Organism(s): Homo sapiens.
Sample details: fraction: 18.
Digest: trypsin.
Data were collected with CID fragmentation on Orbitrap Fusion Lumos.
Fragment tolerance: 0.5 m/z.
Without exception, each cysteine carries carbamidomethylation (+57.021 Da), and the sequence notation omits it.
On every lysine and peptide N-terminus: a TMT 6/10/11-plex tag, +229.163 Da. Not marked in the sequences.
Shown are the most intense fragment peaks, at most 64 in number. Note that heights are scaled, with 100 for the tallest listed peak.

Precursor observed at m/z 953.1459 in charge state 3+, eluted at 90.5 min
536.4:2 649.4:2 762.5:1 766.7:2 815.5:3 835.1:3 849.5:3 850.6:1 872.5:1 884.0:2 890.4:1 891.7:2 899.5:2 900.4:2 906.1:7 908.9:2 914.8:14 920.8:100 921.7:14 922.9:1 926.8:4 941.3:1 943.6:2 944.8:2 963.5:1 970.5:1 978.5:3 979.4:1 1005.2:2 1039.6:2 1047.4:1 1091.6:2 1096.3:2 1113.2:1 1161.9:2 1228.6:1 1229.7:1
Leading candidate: KTS[+79.9663]DANETEDHLESLICK
Posterior probability: 0.85
Other contenders: KT[+79.9663]SDANETEDHLESLICK (prob. 0.10)
These differ only in where the modification sits.
Precursor error: -0.9 ppm
Intensity explained: 61%
Residues the ladder does not order: K1-D10, H11-L12, S14-L15, I16-K18
Matched peaks under the best match:
536.4 2 none
649.4 2 y3+
762.5 1 none
766.7 2 none
815.5 3 b10++
835.1 3 b11-H3PO4++
849.5 3 y5+
850.6 1 y5+ M+1
872.5 1 none
884.0 2 none
890.4 1 none
891.7 2 none
899.5 2 none
900.4 2 none
906.1 7 none
908.9 2 none
914.8 14 none
920.8 100 parent-H3PO4+++
921.7 14 none
922.9 1 none
926.8 4 none
941.3 1 none
943.6 2 b5-H3PO4+
944.8 2 none
963.5 1 none
970.5 1 none
978.5 3 y6+
979.4 1 y6+ M+1
1005.2 2 none
1039.6 2 none
1047.4 1 none
1091.6 2 none
1096.3 2 none
1113.2 1 none
1161.9 2 none
1228.6 1 none
1229.7 1 none